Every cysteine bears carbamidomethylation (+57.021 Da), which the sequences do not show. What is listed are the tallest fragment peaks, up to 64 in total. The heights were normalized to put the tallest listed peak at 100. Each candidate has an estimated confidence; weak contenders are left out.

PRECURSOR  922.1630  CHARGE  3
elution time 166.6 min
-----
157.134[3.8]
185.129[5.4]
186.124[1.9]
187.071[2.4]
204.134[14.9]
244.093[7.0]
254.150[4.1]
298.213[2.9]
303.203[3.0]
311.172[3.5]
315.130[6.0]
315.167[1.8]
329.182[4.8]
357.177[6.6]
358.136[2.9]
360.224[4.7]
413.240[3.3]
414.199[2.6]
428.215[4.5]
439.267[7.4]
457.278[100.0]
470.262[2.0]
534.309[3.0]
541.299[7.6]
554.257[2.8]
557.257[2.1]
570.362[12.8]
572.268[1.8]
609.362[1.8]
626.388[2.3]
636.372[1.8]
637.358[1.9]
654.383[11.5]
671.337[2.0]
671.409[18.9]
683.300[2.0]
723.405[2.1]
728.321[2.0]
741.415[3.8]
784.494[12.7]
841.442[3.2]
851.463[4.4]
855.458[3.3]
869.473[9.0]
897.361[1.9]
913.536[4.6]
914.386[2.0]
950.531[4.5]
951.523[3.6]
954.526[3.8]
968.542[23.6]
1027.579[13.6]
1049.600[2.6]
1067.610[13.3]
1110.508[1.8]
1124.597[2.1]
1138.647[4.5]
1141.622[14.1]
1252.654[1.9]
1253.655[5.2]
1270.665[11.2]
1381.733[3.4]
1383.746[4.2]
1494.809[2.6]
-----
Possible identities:
1. ALLDQLSQVVADQLENGGEITLPGVGK [99%]
Modified residues: none | Formula: C120H202N32O42 | Theoretical neutral mass: 2763.4654 Da | Error: +0.6 ppm | Bonds covered: 22 of 26
Marked peaks: 457.278 [y5], 968.542 [b9], 671.409 [y7], 204.134 [y2], 1141.622 [y12], 1027.579 [y11], 1067.610 [b10], 570.362 [y6], 784.494 [y8], 654.383 [b6], 1270.665 [y13], 869.473 [b8], 541.299 [b5], 244.093 [internal-DQ], 357.177 [internal-LDQ], 315.130 [internal-ADQ], 185.129 [b2], 329.182 [internal-QLS], 360.224 [y4], 913.536 [y9], 1138.647 [b11], 428.215 [internal-ADQL], 950.531 [b9-H2O], 851.463 [b8-H2O], 1383.746 [y14], 254.150 [internal-PGV], 741.415 [b7], 157.134 [a2], 951.523 [b9-NH3], 311.172 [internal-PGVG], 1381.733 [b13], 413.240 [b4], 303.203 [y3], 358.136 [internal-ENGG], 298.213 [b3], 414.199 [internal-VADQ], 1494.809 [b14], 1049.600 [b10-H2O], 187.071 [internal-AD], 626.388 [a6], 1124.597 [y12-NH3], 723.405 [b7-H2O], 470.262 [internal-LLDQ], 1252.654 [y13-H2O], 186.124 [y2-H2O], 637.358 [b6-NH3], 636.372 [b6-H2O], 315.167 [internal-SQV]

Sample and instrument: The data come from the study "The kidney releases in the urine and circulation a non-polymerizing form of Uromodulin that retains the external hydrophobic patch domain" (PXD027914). Immunoprecipitation with anti-THP+EHP antibody; urea denaturation, TCEP reduction, chloroacetamide alkylation, PNGase F deglycosylation, trypsin/LysC or chymotrypsin digestion, C18 cleanup; Orbitrap Fusion Lumos (CID or EThcD) or Exploris 480 with FAIMS. Sample details: organism: Homo sapiens; method: Orbitrap Fusion Lumos, trypsin digest, EThcD. The proteins underwent trypsin digestion. Fragmentation was carried out by HCD.